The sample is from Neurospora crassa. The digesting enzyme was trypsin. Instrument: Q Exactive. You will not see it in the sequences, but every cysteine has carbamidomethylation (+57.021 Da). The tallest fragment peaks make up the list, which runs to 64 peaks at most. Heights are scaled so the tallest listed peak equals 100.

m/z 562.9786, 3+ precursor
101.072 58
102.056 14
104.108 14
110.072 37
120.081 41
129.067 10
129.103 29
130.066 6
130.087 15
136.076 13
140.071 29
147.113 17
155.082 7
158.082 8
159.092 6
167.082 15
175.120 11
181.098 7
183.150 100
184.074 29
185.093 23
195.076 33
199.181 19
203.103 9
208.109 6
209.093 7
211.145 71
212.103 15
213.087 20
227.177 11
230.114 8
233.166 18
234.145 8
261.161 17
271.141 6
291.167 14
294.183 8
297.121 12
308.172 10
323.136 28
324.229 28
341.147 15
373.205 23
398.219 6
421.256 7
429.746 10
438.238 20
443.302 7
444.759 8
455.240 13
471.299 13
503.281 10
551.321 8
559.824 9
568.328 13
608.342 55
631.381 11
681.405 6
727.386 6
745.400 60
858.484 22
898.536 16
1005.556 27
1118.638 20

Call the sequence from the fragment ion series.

The precursor ion at m/z 562.9786 carries charge 3+, so its neutral mass is 1685.914 Da.

With water plus a proton (19.018) as the starting point, the y ladder from the C-terminus reads:
y1 147.113: +128.095 = K
y2 234.145: +87.032 = S
y3 291.167: +57.022 = G
y4 438.238: +147.071 = F
y5 551.321: +113.083 = L/I
y6 608.342: +57.021 = G
y7 745.400: +137.058 = H
y8 858.484: +113.084 = L/I
y9 1005.556: +147.072 = F
y10 1118.638: +113.082 = L/I
Taking the last y ion from MH+ leaves 568.28 = a stretch of undetermined residues

Putting the steps together: {568.28}LFLHGLFGSK. This is not a full sequence. L is written for L/I.

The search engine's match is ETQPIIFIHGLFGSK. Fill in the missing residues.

568.28: ETQPI, 568.286 by calculation
Peptide mass: 1685.914 Da (calculated).

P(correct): 99%
Peak assignments: y_1 147.113 | y_2 234.145 | y_3 291.167 | y_4 438.238 | y_5 551.321 | y_6 608.342 | y_7 745.400 | y_7^2 373.205 | y_8 858.484 | y_8^2 429.746 | y_9 1005.556 | y_9^2 503.281 | y_10 1118.638 | y_10^2 559.824 | y_1-H2O 129.103 | y_1-NH3 130.087 | b_2-H2O 213.087 | b_3-H2O 341.147 | a_1 102.056 | a_2 203.103 | int. IHG 308.172 | int. PII 324.229 | int. FIH 398.219 | int. IHGL 421.256 | int. FIHG 455.240 | int. PIIF 471.299 | immonium Q 101.072 | immonium H 110.072 | immonium F 120.081